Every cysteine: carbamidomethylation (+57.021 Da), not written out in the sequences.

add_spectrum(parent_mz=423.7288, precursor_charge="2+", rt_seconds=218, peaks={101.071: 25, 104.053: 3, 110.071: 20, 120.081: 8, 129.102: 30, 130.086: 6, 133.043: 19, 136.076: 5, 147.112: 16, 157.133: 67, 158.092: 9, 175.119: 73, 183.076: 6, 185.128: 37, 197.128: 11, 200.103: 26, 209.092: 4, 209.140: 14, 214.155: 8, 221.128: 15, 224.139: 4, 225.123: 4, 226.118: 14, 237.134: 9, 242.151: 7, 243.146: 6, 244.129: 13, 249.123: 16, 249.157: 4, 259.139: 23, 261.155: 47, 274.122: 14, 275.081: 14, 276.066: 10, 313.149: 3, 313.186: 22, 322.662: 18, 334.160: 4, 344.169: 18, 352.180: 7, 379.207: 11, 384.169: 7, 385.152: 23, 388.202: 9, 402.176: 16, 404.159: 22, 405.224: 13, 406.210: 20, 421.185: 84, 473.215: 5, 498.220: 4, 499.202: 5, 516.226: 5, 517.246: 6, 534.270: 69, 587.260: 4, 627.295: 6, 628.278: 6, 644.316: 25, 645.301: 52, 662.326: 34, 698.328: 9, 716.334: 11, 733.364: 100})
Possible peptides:
* IAQLCNK (almost certain)
Chemical formula: C35H63N11O11S; Theoretical neutral mass: 845.4429 Da; Mass error: +0.1 ppm; Explained intensity: 63%; Order not fixed by the main ion series: none
Ion assignments: y1 147.112, y2 261.155, y3 421.185, y4 534.270, y5 662.326, y6 733.364, b2 185.128, b3 313.186, y1-H2O 129.102, y1-NH3 130.086, y2-H2O 243.146, y2-NH3 244.129, y3-NH3 404.159, y4-NH3 517.246, y5-NH3 645.301, y6-NH3 716.334, a2 157.133, int. AQ 200.103, int. QL-CO 214.155, int. QL 242.151, int. LC 274.122, int. CN 275.081, int. QLC 402.176, int. AQLC 473.215, int. QLCN 516.226, immonium Q 101.071, immonium C(cam) 133.043

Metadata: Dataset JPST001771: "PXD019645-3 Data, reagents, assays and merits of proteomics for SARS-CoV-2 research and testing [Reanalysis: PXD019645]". Recorded for this sample: material: cells. The protein sample was treated with trypsin for digestion. Mass spectrometer: Orbitrap Fusion Lumos.